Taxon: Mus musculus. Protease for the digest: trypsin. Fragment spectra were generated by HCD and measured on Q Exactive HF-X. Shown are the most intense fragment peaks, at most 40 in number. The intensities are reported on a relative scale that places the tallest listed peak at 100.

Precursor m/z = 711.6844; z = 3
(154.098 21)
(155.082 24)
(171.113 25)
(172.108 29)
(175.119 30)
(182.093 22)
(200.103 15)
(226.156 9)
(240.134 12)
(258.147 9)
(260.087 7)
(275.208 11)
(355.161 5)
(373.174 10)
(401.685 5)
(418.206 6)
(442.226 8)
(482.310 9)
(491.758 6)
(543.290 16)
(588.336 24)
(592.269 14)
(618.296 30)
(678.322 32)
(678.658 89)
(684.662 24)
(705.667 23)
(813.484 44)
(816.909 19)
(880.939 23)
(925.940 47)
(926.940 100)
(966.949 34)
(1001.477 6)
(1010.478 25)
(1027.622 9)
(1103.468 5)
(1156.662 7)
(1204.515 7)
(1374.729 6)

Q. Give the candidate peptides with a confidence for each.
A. LGSDGAEESMETLPKPSEKK
Conf.: 99%
Also possible: none found

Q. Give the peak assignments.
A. {"171.113": "b2", "240.134": "b3-H2O", "258.147": "b3", "260.087": "int GSD", "275.208": "y2", "355.161": "b4-H2O", "373.174": "b4", "588.336": "y5", "813.484": "y7", "816.909": "y14^2+", "880.939": "y16^2+", "1001.477": "y19-H2O^2+", "1010.478": "y19^2+", "1027.622": "y9", "1156.662": "y10", "1374.729": "y12"}

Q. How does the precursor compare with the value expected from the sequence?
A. Since the calculated m/z is 711.6842, the error works out to +0.3 ppm.

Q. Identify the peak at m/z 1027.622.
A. m/z 1027.622 corresponds to y9, i.e. the last 9 residues (TLPKPSEKK), charge 1+.

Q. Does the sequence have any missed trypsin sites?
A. The chain stayed uncut after K19, which makes 1.

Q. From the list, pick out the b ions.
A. b2, b3 and b4.